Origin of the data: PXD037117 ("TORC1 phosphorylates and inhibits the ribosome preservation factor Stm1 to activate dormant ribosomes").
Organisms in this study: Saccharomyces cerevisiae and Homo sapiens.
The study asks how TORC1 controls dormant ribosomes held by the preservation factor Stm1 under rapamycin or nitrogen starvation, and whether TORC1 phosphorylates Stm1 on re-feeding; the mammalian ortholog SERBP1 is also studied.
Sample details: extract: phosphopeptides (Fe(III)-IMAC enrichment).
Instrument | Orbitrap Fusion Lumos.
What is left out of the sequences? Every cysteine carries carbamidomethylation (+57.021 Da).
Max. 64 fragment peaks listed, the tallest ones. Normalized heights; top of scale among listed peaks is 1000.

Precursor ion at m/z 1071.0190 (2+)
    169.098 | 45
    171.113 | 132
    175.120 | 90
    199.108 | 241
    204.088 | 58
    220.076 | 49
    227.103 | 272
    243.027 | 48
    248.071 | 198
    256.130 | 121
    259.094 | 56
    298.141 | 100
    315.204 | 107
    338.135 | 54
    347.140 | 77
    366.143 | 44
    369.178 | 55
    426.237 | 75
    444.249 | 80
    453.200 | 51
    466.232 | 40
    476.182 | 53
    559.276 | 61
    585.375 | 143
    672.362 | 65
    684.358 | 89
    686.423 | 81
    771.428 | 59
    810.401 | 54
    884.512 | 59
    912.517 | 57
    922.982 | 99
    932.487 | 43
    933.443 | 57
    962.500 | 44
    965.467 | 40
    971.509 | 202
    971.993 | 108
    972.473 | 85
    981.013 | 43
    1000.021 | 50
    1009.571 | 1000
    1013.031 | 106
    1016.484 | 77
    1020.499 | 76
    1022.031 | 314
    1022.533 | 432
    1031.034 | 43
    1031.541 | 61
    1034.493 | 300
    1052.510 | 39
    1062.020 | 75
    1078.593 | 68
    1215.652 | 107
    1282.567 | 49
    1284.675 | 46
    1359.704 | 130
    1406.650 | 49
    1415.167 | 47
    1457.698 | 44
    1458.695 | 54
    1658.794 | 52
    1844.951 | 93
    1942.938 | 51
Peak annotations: 171.113 a2; 175.120 y1; 199.108 b2; 227.103 int(PE); 466.232 b5-H2O; 585.375 y5; 684.358 b7; 686.423 y6; 810.401 b9-H2O; 912.517 y8; 922.982 y18-H3PO4++; 933.443 b18++; 965.467 b10; 971.509 y19-H3PO4++; 1009.571 y9; 1020.499 y19++; 1022.031 parent-H3PO4++; 1022.533 parent-H3PO4++ isotope; 1034.493 b11-H3PO4; 1062.020 parent-H2O++; 1078.593 y10-H3PO4; 1215.652 y11-H3PO4; 1359.704 y13-H3PO4; 1457.698 y13; 1458.695 b15-H3PO4; 1844.951 y18-H3PO4; 1942.938 y18
Candidate: TPPSTTVGSHS[+79.9663]PPETPVLTR
Est. probability: 98%
Alternative assignments: -
Elemental formula: C89H146N25O34P; Theoretical neutral mass: 2140.0202 Da; Precursor mass error: +1.5 ppm; Order not shown by the fragments: P3-V7, G8-H10, P13-E14, P16-L18